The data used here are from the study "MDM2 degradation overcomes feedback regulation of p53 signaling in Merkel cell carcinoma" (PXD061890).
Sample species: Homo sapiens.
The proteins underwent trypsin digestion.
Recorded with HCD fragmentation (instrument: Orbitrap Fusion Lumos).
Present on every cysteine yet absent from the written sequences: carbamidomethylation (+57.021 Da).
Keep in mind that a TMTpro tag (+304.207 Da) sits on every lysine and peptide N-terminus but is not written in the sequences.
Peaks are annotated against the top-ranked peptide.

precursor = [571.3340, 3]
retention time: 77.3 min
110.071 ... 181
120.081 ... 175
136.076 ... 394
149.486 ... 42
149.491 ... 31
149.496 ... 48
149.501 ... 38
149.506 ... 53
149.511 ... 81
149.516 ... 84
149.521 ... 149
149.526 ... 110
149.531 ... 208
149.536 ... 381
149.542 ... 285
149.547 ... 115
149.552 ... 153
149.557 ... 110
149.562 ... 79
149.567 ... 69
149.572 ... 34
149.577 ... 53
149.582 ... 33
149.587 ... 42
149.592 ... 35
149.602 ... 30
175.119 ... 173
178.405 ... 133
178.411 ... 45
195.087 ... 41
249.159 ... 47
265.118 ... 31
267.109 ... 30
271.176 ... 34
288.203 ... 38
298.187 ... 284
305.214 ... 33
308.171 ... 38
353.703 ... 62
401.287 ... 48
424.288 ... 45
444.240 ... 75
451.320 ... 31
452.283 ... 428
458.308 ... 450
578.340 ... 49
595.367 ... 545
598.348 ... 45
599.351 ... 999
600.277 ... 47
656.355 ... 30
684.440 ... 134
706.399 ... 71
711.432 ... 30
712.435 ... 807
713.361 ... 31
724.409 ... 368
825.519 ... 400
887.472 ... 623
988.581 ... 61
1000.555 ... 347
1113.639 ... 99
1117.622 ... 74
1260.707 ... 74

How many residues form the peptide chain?
Peptide length = 11 residues.

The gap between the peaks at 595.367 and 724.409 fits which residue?
The residue matching the gap of 129.042 is glutamate (E), residue mass 129.043.

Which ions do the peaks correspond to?
110.071 [immonium H], 120.081 [immonium F], 136.076 [immonium Y], 175.119 [y1], 195.087 [int HG], 267.109 [int EH], 271.176 [y2-NH3], 288.203 [y2], 298.187 [y5++], 305.214 [cleaved tag], 308.171 [int HGL], 353.703 [y6-H2O++], 401.287 [y3], 424.288 [a1], 444.240 [y7++], 452.283 [b1], 458.308 [y4], 578.340 [y5-NH3], 595.367 [y5], 599.351 [b2], 656.355 [b8++], 684.440 [a3], 706.399 [y6-H2O], 712.435 [b3], 724.409 [y6], 825.519 [b4], 887.472 [y7], 988.581 [b5], 1000.555 [y8], 1113.639 [y9], 1117.622 [b6], 1260.707 [y10]

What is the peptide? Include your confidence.
1) FFILYEHGLLR, probability 0.99